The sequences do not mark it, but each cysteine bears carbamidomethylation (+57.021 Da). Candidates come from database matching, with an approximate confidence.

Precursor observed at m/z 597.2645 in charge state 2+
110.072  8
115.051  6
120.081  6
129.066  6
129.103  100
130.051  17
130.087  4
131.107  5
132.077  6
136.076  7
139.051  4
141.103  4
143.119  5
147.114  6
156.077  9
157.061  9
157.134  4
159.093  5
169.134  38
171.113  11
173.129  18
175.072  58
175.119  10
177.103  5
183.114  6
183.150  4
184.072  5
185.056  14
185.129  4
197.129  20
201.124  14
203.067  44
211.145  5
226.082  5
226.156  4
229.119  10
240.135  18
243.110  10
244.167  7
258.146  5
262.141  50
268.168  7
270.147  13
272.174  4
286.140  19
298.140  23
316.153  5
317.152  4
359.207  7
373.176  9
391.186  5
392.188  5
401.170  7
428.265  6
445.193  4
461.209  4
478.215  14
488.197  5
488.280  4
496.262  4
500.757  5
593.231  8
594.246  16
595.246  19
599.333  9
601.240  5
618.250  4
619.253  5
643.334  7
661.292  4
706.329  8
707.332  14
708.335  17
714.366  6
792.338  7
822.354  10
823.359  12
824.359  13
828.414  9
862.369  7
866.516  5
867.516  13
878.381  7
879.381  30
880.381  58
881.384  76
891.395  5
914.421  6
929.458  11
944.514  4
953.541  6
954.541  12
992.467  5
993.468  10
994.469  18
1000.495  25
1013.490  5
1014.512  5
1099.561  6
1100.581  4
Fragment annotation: 175.072 = a2; 185.056 = b2-18; 203.067 = b2; 240.135 = SLG-18 internal; 258.146 = SLG internal; 262.141 = y2; 286.140 = LGD internal; 298.140 = b3-18; 316.153 = b3; 373.176 = b4; 391.186 = y3; 401.170 = GDID internal; 445.193 = IDSE internal; 478.215 = y4; 488.197 = b5; 593.231 = y5; 706.329 = y6; 878.381 = y8
First choice: DSLGDIDSEKD (99%)
Precursor mass error: +4.1 ppm; Intensity explained: 25%; Backbone bonds with an ion: 8 of 10; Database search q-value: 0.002; Protein: Triacylglycerol hydrolase DDHD2 (DDHD2, O94830); Precursor neutral mass: 1192.514 Da; Cleavage: one end was not made by the enzyme

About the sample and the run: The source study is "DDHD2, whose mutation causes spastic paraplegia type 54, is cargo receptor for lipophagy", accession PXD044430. Species: Homo sapiens. Conditions of this sample: strain: 293T; material: cell lysate; genotype: FLAG-DDHD2 overexpression; treatment: oleic acid; extract: anti-FLAG immunoprecipitation. enzyme=trypsin. Note that the data were acquired on Orbitrap Fusion Lumos with HCD fragmentation.